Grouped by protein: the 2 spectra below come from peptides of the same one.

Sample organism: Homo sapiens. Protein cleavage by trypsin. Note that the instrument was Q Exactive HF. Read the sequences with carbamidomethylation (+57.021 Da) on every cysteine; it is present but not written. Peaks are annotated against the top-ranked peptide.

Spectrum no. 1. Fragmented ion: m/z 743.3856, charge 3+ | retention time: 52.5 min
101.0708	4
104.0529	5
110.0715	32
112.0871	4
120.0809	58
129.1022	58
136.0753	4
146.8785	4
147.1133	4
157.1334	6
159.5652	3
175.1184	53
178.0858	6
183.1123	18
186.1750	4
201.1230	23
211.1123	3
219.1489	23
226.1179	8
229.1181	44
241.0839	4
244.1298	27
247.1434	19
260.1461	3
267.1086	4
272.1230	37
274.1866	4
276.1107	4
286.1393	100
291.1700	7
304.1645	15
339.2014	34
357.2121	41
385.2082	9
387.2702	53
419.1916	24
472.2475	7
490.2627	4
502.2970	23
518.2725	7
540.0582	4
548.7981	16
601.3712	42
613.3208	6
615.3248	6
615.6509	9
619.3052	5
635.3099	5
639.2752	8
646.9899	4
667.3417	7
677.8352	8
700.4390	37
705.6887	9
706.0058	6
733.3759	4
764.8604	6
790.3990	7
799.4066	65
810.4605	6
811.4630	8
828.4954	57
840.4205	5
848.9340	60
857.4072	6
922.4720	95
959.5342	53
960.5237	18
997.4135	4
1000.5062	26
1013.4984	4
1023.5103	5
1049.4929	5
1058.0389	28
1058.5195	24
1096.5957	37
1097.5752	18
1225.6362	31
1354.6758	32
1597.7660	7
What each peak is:
175.1184,y1+ +R
274.1866,y2+ +V
387.2702,y3+ +L
502.2970,y4+ +D
601.3712,y5+ +V
700.4390,y6+ +V
828.4954,y7+ +Q
959.5342,y8+ +M
1096.5957,y9+ +H
548.7981,y9++
1225.6362,y10+ +E
613.3208,y10++
1354.6758,y11+ +E
677.8352,y11++
799.4066,y13++ +DK
848.9340,y14++ +V
922.4720,y15++ +F
1000.5062,y17++ +GV
1058.0389,y18++ +N[+0.9840]
705.6887,y18+++
229.1181,b2+ +IN[+0.9840]
286.1393,b3+ +G
385.2082,b4+ +V
635.3099,b11++
764.8604,b13++ +MQ
811.4630,y7-NH3+
733.3759,y12-NH3++
790.3990,y13-H2O++
840.4205,y14-NH3++
201.1230,a2+
357.2121,a4+
219.1489,internal-VF-CO
244.1298,internal-DK
247.1434,internal-VF
267.1086,internal-EH
272.1230,internal-N[+0.9840]GV
304.1645,internal-GVF
419.1916,internal-N[+0.9840]GVF
490.2627,internal-FVDK
101.0708,immonium Q
104.0529,immonium M
110.0715,immonium H
112.0871,immonium R-NH3
120.0809,immonium F
Putative peptide: IN[+0.9840]GVFVDKEEHMQVVDLVR
Conf.: 0.99

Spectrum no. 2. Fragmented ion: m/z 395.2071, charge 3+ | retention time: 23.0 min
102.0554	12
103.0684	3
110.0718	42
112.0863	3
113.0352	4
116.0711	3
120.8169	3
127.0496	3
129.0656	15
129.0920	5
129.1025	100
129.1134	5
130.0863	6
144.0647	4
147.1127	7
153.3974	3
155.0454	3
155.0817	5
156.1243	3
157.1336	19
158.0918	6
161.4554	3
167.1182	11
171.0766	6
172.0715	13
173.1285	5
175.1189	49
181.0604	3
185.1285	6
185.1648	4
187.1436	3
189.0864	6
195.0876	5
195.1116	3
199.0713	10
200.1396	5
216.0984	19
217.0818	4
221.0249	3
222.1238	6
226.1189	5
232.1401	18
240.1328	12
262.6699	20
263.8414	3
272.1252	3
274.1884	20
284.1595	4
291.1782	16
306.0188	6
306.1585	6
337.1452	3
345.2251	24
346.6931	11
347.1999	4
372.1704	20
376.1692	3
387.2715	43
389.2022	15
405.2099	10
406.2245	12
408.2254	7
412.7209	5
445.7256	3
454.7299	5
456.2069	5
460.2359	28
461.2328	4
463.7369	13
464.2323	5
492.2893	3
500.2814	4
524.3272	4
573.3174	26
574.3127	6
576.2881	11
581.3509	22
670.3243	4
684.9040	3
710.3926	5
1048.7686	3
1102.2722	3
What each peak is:
175.1189,y1+ +R
274.1884,y2+ +V
387.2715,y3+ +L
524.3272,y4+ +H
262.6699,y4++
581.3509,y5+ +G
291.1782,y5++
710.3926,y6+ +E
406.2245,y7++ +T
463.7369,y8++ +D
158.0918,y1-NH3+
346.6931,y6-H2O++
454.7299,y8-H2O++
240.1328,b2-H2O+
456.2069,b4-H2O+
102.0554,a1+
389.2022,precursor-H2O+++
110.0718,immonium H
112.0863,immonium R-NH3
129.1134,immonium R
Putative peptide: EKDTEGHLVR
Conf.: 0.99

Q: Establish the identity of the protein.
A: Na(+)/H(+) exchange regulatory cofactor NHE-RF3 (PDZK1, Q5T2W1).

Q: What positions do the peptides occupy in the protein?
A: EKDTEGHLVR (27-36), INGVFVDKEEHMQVVDLVR (58-76).

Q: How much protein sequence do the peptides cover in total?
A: Sequence coverage is 6% (29 of 519 residues).